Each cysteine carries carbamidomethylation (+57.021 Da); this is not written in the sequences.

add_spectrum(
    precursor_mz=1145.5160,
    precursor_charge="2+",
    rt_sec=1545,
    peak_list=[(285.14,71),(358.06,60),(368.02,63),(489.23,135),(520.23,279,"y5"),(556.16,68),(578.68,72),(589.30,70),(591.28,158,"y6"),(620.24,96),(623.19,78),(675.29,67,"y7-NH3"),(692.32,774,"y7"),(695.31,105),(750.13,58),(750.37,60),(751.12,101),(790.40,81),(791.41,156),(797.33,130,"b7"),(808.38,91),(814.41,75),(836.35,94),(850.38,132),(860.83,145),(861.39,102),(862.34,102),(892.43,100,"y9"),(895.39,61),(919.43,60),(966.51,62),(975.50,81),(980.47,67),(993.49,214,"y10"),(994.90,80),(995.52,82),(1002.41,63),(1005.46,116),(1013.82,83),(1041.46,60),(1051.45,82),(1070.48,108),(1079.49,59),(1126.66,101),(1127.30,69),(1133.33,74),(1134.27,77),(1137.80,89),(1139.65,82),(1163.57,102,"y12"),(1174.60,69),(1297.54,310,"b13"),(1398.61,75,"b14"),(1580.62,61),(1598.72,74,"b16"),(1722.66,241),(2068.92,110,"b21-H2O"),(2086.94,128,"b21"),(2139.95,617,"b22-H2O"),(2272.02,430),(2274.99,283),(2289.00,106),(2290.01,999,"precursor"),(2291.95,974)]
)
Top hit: TYTDGVCGSGEAVTTVTASQTAN (highly likely, 90%)
Elemental formula: C92H148N26O40S
Error: +4.7 ppm
Matched intensity: 42%
Bonds covered: 8 of 22
Specificity: one end was not made by the enzyme

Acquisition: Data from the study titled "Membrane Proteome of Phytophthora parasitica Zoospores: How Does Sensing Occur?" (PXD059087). Organism: Phytophthora nicotianae. Conditions of this sample: material: zoospore cell body membrane fraction; time: zoospore stage; medium: V8 liquid medium, then 2% water agar for 7 days, zoospores released in water; extract: membrane-enriched (Mem-PER), SDS-PAGE gel band in-gel tryptic digest. Digestion of the proteins employed trypsin. What were the spectra measured on? timsTOF Pro.